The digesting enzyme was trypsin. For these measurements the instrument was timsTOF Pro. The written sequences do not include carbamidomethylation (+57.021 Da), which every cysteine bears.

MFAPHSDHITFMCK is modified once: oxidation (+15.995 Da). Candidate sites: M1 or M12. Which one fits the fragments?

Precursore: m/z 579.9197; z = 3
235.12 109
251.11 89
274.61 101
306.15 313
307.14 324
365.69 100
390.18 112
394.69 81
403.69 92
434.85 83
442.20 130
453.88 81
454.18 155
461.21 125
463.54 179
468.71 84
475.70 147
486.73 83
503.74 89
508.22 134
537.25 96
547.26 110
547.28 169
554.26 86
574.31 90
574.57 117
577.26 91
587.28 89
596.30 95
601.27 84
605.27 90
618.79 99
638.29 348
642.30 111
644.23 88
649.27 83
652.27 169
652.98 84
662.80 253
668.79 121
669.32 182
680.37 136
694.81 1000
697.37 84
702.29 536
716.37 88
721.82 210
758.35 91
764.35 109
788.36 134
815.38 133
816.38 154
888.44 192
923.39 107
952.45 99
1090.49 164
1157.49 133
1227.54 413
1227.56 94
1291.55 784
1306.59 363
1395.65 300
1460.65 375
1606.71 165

Ion evidence (y11 2+ at 694.81, y5 at 702.29 and y10 at 1291.55) fits M12, not M1. The modification is placed on M12, which gives MFAPHSDHITFM[Oxidation]CK.

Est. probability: 0.99
Fragment matches: 307.14 is y2; 454.18 is y3; 463.54 is y11 3+; 694.81 is y11 2+; 702.29 is y5; 721.82 is y12-NH3 2+; 815.38 is y6; 888.44 is y7-CH4SO; 923.39 is b8; 952.45 is y7; 1090.49 is y9-CH4SO; 1227.56 is y10-CH4SO; 1291.55 is y10; 1395.65 is y12-CH4SO; 1606.71 is y13